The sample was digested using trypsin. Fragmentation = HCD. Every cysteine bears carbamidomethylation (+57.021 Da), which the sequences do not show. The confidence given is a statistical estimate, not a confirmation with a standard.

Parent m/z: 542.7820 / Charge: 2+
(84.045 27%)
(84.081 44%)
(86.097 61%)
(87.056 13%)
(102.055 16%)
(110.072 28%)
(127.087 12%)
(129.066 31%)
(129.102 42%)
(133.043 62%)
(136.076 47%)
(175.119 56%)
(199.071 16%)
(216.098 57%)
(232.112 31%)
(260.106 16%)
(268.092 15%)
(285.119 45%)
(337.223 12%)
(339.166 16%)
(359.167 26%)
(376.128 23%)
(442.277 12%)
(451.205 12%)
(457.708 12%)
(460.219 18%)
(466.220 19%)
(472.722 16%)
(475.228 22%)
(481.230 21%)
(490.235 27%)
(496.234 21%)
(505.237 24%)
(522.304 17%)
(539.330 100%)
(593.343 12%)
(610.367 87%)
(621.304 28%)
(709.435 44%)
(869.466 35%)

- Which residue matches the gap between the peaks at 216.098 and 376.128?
  Gap of 160.030 observed, consistent with residue mass 160.031 for cysteine (C) with carbamidomethylation.

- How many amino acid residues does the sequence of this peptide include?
  A total of 10 residues.

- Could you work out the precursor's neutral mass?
  Subtract 1.00728 from the m/z and multiply the result by 2: 1083.549 Da.

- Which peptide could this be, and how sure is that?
  TNCVAPGPIR
Probability correct: 0.99

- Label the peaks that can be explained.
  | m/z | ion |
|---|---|
| 86.097 | imm(L/I) |
| 87.056 | imm(N) |
| 133.043 | imm(C(cam)) |
| 175.119 | y1 |
| 199.071 | b2-NH3 |
| 216.098 | b2 |
| 232.112 | int CV-CO |
| 260.106 | int CV |
| 376.128 | b3 |
| 442.277 | y4 |
| 522.304 | y5-NH3 |
| 539.330 | y5 |
| 593.343 | y6-NH3 |
| 610.367 | y6 |
| 709.435 | y7 |
| 869.466 | y8 |

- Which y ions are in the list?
  y1, y4, y5, y6, y7 and y8.

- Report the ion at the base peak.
  The ion at m/z 539.330 is y5, corresponding to the last 5 residues (PGPIR), charge 1+.

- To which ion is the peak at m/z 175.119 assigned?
  At m/z 175.119: y1, corresponding to the last residue (R), charge 1+.